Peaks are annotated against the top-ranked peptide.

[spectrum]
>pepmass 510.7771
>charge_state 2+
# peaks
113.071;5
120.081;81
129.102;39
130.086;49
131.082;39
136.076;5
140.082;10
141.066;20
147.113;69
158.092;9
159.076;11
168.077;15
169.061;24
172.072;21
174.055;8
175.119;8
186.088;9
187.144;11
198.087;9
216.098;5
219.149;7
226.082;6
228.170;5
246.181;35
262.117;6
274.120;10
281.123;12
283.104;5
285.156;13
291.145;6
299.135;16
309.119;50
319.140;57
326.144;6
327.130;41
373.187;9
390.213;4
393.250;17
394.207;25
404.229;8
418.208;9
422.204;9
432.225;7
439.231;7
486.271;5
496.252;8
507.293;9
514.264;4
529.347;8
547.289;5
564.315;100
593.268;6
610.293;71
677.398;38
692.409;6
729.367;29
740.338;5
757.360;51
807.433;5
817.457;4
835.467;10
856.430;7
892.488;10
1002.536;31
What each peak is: 120.081 (Imm-F) | 129.102 (y1-H2O) | 130.086 (y1-NH3) | 131.082 (int. GT-CO) | 141.066 (int. GT-H2O) | 147.113 (y1) | 158.092 (a2) | 159.076 (int. GT) | 168.077 (b2-H2O) | 169.061 (b2-NH3) | 172.072 (int. GN) | 186.088 (b2) | 198.087 (int. GGT-H2O) | 216.098 (int. GGT) | 226.082 (b3-NH3) | 228.170 (y2-H2O) | 246.181 (y2) | 262.117 (int. NF) | 285.156 (int. LGN) | 319.140 (int. GNF) | 326.144 (b4-H2O) | 327.130 (b4-NH3) | 393.250 (y3) | 418.208 (int. GNFV) | 432.225 (int. LGNF) | 439.231 (b5-H2O) | 486.271 (a6) | 496.252 (b6-H2O) | 507.293 (y4) | 514.264 (b6) | 547.289 (y5-NH3) | 564.315 (y5) | 610.293 (b7-H2O) | 677.398 (y6) | 757.360 (b8-H2O) | 817.457 (y8-H2O) | 835.467 (y8) | 856.430 (b9-H2O) | 892.488 (y9)
Interpretation: QGGTLGNFVK
Confidence: 99%
Modified residues: none
Molecular formula: C45H73N13O14
Bond coverage: 8 of 9
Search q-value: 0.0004
Residues whose order the peaks leave open: G3-T4

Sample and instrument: The study's record names Spodoptera frugiperda and Trichoplusia ni. The sample: strain: Sf21; material: cells; extract: tryptic peptides, high pH reversed-phase prefractionated; method: MaxQuant Andromeda peak list, HCD FTMS. The digest was prepared with trypsin. Processing: isotope clusters collapsed and converted to charge 1; other peaks left as measured.